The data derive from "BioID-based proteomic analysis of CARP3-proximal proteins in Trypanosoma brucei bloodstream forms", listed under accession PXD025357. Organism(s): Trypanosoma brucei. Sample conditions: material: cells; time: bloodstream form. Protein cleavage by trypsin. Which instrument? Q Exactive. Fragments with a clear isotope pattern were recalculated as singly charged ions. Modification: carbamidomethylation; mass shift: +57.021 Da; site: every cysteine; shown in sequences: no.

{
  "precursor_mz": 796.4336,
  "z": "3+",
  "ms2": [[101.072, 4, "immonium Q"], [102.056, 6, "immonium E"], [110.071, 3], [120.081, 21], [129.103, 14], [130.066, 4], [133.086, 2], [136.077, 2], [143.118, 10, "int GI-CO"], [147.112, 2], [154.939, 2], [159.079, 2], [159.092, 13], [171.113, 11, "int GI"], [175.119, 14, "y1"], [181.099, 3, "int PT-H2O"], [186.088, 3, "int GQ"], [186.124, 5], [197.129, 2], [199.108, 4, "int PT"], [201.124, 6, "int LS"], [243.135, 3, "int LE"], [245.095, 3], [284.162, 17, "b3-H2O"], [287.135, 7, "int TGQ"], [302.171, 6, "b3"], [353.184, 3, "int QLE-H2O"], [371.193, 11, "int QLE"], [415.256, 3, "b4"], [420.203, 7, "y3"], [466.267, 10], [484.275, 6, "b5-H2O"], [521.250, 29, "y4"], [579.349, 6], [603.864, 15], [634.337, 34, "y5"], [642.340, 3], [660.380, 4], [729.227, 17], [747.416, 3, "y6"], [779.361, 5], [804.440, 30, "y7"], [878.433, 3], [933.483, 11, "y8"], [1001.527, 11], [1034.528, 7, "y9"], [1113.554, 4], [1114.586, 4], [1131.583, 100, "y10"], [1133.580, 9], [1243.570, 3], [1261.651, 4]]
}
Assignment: STLLSLLTGQLEPTEGIITMNR
Chance of being right: 0.99
PTMs: none
Theoretical neutral mass: 2386.2778 Da
Mass error: +0.5 ppm
Cleavages seen: 11 of 21
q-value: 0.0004
Species: Trypanosoma brucei
Precursor neutral mass: 2386.279 Da
Residues whose order the peaks leave open: S1-L3, S5-E12, M20-N21